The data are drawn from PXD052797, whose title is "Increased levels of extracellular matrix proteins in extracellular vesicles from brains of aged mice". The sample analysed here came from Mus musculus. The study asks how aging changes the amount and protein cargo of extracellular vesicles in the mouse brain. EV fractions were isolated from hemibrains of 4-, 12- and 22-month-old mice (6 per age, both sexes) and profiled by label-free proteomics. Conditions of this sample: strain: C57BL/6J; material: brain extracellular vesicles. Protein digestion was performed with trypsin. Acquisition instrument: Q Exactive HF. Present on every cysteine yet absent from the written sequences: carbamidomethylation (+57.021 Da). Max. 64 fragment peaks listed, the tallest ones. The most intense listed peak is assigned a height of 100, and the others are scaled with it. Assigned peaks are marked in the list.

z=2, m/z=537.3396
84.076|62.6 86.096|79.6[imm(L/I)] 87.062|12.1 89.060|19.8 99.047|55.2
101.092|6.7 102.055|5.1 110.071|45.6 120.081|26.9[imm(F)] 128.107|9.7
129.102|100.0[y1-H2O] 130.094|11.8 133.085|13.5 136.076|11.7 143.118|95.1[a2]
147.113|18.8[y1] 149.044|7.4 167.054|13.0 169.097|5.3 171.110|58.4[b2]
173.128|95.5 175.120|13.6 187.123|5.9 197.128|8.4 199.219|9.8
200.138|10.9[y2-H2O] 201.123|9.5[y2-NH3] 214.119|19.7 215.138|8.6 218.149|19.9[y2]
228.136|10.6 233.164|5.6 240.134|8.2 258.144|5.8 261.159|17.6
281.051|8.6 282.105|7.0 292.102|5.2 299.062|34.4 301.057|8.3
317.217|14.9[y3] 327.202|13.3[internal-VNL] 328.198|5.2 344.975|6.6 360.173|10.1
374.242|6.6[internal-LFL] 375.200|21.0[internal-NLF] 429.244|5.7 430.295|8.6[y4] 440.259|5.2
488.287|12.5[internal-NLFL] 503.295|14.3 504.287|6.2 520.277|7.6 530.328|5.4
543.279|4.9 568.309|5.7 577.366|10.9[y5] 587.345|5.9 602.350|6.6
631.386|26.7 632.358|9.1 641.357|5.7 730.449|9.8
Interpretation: AVVNLFLVAK (99%)
Chemical formula: C52H88N12O12
Error: +0.2 ppm
Cleavages seen: 6 of 9
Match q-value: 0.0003